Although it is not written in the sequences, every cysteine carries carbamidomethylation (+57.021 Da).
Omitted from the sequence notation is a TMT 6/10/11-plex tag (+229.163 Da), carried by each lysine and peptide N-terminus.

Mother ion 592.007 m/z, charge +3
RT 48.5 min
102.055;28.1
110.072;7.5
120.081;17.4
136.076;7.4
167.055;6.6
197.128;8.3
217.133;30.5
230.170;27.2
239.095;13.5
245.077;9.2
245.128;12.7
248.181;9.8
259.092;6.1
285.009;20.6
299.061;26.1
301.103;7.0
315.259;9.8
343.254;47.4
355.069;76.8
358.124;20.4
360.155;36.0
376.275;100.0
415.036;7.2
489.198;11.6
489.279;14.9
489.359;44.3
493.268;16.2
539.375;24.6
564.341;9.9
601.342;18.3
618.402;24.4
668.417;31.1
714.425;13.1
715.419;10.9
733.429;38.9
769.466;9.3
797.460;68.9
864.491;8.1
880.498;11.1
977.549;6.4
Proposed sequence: IPVEEPFDEIK
Match confidence: near certain, 99%
Not ruled out: none
Explained intensity: 70%
Species: Oceanidesulfovibrio marinus
Precursor neutral mass: 1772.999 Da
Peptide ends: one end was not made by the enzyme
Fragment matches: y1 = 376.275; b5 = 797.460; b1 = 343.254; y2 = 489.359; y4 = 733.429; PFD internal = 360.155; b4 = 668.417; PF-CO internal = 217.133; Imm-E = 102.055; tag ion = 230.170; b3 = 539.375; y3 = 618.402; Imm-F = 120.081; y6(2+) = 489.279; PF internal = 245.128; EPFD internal = 489.198; y5 = 880.498; y4-H2O = 715.419; a1 = 315.259; a5 = 769.466; DE internal = 245.077; PV internal = 197.128; y6 = 977.549; EE internal = 259.092

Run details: The biological source of the sample is Oceanidesulfovibrio marinus. The sample: run type: fraction series; strain: CS1; material: cells. Protein cleavage by trypsin. How were the spectra acquired? On Q Exactive Plus, using HCD.